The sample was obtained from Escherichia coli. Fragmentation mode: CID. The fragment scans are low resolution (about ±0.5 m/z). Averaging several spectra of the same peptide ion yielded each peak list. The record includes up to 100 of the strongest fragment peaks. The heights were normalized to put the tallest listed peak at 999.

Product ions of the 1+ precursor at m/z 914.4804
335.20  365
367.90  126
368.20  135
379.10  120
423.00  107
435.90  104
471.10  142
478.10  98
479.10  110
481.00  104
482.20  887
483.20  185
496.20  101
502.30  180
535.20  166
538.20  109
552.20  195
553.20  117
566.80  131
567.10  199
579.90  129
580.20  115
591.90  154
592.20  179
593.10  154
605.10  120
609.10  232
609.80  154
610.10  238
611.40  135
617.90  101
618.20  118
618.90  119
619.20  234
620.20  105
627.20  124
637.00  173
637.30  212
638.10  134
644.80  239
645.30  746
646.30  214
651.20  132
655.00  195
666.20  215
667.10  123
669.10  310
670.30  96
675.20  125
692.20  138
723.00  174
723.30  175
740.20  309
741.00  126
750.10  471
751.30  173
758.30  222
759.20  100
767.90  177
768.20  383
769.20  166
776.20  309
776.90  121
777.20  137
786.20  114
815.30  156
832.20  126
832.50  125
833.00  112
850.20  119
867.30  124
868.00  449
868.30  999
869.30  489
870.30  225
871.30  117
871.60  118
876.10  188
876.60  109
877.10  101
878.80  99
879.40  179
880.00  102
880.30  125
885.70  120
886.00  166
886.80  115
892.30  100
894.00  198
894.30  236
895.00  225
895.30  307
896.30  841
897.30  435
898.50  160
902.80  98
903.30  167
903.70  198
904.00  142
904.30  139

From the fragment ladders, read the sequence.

Precursor record: m/z 914.4804 | charge 1+ | neutral mass 913.473 Da.

y series from the C-terminal end, starting value H2O + H+ (19.018):
y? 335.20: +316.18 = a gap that this step does not resolve
y? 482.20: +147.00 = F
y? 645.30: +163.10 = Y
What is left from the last y ion to MH+: 269.18 = a mass that would fit L/I + R

For the b series, read from the N-terminus and start from a proton (1.007):
b? 580.20: +579.19 = a gap that this step does not resolve
b? 637.30: +57.10 = G
b? 768.20: +130.90 = M
Last b ion to MH+ minus water: 128.27 = K/Q

Partial sequence: <gap 269.18>YFGM(K/Q).

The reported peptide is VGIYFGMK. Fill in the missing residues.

269.18 = VGI (calculated 269.174)
Peptide mass: 913.473 Da (calculated).

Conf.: almost certain, 99%
Fragment assignments:
ion	m/z
y3	335.20
y4	482.20
y5	645.30
b5	580.20
b6	637.30
b7	768.20
y4 iso1	483.20
y5 iso1	646.30
b7 iso1	769.20